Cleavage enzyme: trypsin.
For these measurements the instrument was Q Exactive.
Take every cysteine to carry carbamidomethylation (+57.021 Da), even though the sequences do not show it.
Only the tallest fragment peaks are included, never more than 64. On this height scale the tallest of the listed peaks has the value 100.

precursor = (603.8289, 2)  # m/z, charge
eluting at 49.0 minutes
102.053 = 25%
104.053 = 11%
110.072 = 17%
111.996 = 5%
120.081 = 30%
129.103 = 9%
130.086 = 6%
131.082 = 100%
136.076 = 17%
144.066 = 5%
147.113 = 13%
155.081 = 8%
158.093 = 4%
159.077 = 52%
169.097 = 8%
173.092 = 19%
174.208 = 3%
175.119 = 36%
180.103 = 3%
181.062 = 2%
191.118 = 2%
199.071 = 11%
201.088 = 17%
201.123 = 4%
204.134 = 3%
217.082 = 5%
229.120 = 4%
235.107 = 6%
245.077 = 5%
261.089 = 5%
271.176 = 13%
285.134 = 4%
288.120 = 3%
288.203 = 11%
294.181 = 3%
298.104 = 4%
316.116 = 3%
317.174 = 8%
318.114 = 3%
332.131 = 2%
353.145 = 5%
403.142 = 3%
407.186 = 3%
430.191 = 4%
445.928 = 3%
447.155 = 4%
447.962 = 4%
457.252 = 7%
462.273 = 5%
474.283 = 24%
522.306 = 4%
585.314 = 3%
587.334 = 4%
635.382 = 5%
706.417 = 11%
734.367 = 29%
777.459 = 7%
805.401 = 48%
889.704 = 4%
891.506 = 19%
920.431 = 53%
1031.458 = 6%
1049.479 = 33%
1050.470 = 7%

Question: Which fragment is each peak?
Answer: 175.119 is y1 +R, 288.203 is y2 +I, 522.306 is y4 +AY, 635.382 is y5 +I, 706.417 is y6 +A, 777.459 is y7 +A, 891.506 is y8 +N, 217.082 is b2 +DT, 430.191 is b4 +VN, 158.093 is y1-NH3, 271.176 is y2-NH3, 199.071 is b2-H2O, 136.076 is immonium Y

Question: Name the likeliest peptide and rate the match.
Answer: DTVNAAIAYIR
Confidence in the match: 0.98
Probable co-eluting peptide: SAEDAMEWIR, 2+, precursor 604.28. Ions: 159.077 is b2, 288.120 is b3, 474.283 is y3, 734.367 is y5, 805.401 is y6, 920.431 is y7